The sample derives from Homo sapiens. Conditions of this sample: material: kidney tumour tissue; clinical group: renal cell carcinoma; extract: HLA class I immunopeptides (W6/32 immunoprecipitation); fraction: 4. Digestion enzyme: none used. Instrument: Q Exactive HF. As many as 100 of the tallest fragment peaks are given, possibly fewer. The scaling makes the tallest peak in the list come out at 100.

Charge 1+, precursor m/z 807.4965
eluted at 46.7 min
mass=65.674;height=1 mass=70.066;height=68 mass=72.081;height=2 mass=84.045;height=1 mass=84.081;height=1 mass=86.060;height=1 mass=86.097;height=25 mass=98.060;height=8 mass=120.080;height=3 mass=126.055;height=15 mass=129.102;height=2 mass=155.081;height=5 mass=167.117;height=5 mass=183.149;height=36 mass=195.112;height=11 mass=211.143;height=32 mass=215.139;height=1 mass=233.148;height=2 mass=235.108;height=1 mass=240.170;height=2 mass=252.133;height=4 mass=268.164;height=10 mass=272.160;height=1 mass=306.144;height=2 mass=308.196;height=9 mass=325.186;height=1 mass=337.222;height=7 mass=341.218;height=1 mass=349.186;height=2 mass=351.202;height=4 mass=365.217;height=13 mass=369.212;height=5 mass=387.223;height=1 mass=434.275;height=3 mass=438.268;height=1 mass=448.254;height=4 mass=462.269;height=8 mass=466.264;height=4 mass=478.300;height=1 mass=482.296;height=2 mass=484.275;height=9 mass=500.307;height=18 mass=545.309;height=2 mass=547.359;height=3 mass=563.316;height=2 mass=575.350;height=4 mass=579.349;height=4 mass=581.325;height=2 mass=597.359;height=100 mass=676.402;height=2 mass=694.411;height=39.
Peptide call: LPPPGLTI (confidence 50%); LPPGLPLT (confidence 40%); PLPIPGTL (confidence 5%)
Different peptides fit this precursor.
Peak annotations (first sequence): 70.066 is immonium P, 86.097 is immonium L/I, 155.081 is internal PG, 167.117 is internal PP-CO, 183.149 is a(2), 195.112 is internal PP, 211.143 is b(2), 215.139 is y(2)-H2O, 233.148 is y(2), 252.133 is internal PPG, 268.164 is internal PGL, 272.160 is internal GLT, 308.196 is b(3), 349.186 is internal PPPG, 365.217 is internal PPGL, 369.212 is internal PGLT, 434.275 is a(5), 462.269 is b(5), 466.264 is internal PPGLT, 482.296 is y(5)-H2O, 500.307 is y(5), 547.359 is a(6), 563.316 is internal PPPGLT, 575.350 is b(6), 579.349 is y(6)-H2O, 597.359 is y(6), 676.402 is b(7), 694.411 is y(7)